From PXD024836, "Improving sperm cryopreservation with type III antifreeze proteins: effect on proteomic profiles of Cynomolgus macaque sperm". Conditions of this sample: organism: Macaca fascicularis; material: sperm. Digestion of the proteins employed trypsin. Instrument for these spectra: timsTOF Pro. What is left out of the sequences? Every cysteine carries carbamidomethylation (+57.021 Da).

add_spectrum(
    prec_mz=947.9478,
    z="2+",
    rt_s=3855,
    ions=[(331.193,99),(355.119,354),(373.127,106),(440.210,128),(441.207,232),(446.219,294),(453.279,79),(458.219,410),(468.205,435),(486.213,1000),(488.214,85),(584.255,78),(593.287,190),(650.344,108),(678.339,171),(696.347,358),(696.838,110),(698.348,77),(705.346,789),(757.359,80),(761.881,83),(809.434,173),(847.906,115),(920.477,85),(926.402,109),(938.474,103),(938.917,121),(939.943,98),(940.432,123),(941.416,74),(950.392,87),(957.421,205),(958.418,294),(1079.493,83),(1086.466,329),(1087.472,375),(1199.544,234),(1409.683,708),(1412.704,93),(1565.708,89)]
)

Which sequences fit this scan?
EAN(+0.98)GLPLIESNYFDPSK
Certainty: 0.95

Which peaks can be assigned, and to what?
y3: 331.19
b4-H2O: 355.12
b4: 373.13
y4: 446.22
a5: 458.22
b5-H2O: 468.21
b5: 486.21
y5: 593.29
b7-H2O: 678.34
b7: 696.35
y12-NH3++: 696.84
y12++: 705.35
y13++: 761.88
b8: 809.43
y15++: 847.91
b9: 938.47
y8: 957.42
y9: 1086.47
y9 M+1: 1087.47
y10: 1199.54
y12: 1409.68

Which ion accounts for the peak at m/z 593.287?
The signal at m/z 593.287 is annotated y5: the last 5 residues (FDPSK), charge 1+.

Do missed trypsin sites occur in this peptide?
No missed sites.

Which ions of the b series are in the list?
b4, b5, b7, b8 and b9.

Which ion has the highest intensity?
The annotation at m/z 486.213 is b5, which stands for the first 5 residues (EANGL), charge 1+.